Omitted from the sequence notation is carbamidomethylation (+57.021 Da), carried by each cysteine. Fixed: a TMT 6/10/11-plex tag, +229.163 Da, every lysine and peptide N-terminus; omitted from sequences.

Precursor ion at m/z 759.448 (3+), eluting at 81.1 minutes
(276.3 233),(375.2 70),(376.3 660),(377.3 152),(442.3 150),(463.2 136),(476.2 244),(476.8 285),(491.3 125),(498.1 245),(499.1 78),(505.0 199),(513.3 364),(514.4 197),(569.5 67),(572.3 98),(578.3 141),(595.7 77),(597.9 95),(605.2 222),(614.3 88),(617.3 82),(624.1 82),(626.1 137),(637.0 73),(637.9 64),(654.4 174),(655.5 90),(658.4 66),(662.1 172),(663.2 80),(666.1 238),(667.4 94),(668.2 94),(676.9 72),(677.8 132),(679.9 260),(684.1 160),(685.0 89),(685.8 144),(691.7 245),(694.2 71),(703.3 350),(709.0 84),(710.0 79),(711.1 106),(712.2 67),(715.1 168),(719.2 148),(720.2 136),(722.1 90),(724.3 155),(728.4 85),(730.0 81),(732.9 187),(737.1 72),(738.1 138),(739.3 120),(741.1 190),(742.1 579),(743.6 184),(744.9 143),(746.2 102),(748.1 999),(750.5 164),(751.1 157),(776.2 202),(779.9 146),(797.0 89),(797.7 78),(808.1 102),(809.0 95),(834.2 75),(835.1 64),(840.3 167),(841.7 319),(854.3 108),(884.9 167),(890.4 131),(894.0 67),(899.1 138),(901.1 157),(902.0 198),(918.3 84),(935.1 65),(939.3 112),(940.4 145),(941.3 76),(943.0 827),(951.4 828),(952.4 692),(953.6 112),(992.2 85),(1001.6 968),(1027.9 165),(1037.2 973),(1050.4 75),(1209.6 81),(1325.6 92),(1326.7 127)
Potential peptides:
#1 VLPN[Deamidated]GEVSLSVPDLIHK 0.95
Monoisotopic mass: 2275.3193 Da
Intensity explained: 17%
Species: Homo sapiens
Neutral mass: 2275.322 Da
Order taken from the database: V1-L2, P3-N4, G5-E6, S10-P12, D13-I15
Fragment assignments:
ion	m/z
y1	376.3
y2	513.3
y5	854.3
y8²⁺	569.5
y9²⁺	626.1
y11²⁺	719.2
y15²⁺	918.3
b2	442.3
b4	654.4
b6	840.3
b7	939.3
b5-NH3	694.2
y6 or b16²⁺	951.4
y1+i	377.3
b4+i	655.5

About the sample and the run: Source species: Homo sapiens. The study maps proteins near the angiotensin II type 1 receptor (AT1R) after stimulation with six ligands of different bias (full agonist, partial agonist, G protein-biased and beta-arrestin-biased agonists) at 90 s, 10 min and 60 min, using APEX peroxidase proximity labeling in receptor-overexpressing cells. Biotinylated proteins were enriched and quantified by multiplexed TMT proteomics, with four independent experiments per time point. Recorded for this sample: material: cells (streptavidin-enriched proximity-labeled proteins); genotype: doxycycline-inducible AT1R-APEX overexpression; extract: biotin-streptavidin enrichment; method: TMT multiplexed labeling, Orbitrap. Digested with trypsin. Fragmentation type: CID. Fragment tolerance: 0.5 m/z.